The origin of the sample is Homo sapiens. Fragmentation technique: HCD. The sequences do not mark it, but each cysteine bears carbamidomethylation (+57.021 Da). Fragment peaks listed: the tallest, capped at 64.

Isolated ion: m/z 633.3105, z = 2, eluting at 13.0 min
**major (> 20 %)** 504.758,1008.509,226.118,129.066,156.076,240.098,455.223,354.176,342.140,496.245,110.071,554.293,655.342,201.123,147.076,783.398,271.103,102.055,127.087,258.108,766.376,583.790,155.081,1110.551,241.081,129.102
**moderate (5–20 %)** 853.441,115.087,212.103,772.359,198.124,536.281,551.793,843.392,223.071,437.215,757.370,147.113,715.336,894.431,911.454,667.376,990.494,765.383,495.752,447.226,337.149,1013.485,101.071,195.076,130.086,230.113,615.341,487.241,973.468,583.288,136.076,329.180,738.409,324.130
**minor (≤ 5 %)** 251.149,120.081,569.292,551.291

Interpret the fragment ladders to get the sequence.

The neutral mass is 1264.606 Da for the 2+ precursor at m/z 633.3105.

y series, read from the C-terminus, beginning at water plus a proton (19.018):
y1 156.076: +137.058 = H
y2 271.103: +115.027 = D
y3 342.140: +71.037 = A
y4 455.223: +113.083 = L/I
y5 554.293: +99.070 = V
y6 655.342: +101.049 = T
y7 783.398: +128.056 = Q
y8 911.454: +128.056 = Q
y9 1008.509: +97.055 = P
Beyond the last y ion, up to the whole peptide (MH+): 257.10 = possibly A + W, or E + Q (order not shown)

b ladder, read from the N-terminal end, beginning with a proton (1.007):
b2 258.108: +257.101 = possibly A + W, or C(+57.02) + P, or E + Q (order not shown)
b ion 1110.551: +852.443 = residues left unassigned
What remains between the final b ion and the whole peptide (MH+, less water)? 137.05 = H

So far the sequence reads <257.101>PQQTVLADH, with masses in place of the unread parts. I and L are not distinguished.

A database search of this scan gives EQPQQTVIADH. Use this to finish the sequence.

EQ weighs 257.101, for the gap of 257.101.
Its calculated mass is 1264.605 Da, and the precursor gives 1264.606.

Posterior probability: 99%
Fragment matches: imm(Q) at 101.071; a1 at 102.055; imm(H) at 110.071; y1 at 156.076; int QP-CO at 198.124; int TV at 201.123; int QP at 226.118; a2 at 230.113; b2-H2O at 240.098; b2-NH3 at 241.081; b2 at 258.108; y2 at 271.103; y3-H2O at 324.130; int QTV at 329.180; b3-H2O at 337.149; y3 at 342.140; int QPQ at 354.176; y4-H2O at 437.215; y8-H2O²⁺ at 447.226; y4 at 455.223; y9-H2O²⁺ at 495.752; y9-NH3²⁺ at 496.245; y9²⁺ at 504.758; y5-H2O at 536.281; y5 at 554.293; y6 at 655.342; int PQQTVI at 667.376; y7-H2O at 765.383; y7-NH3 at 766.376; y7 at 783.398; y8-NH3 at 894.431; y8 at 911.454; y9-H2O at 990.494; y9 at 1008.509; b10 at 1110.551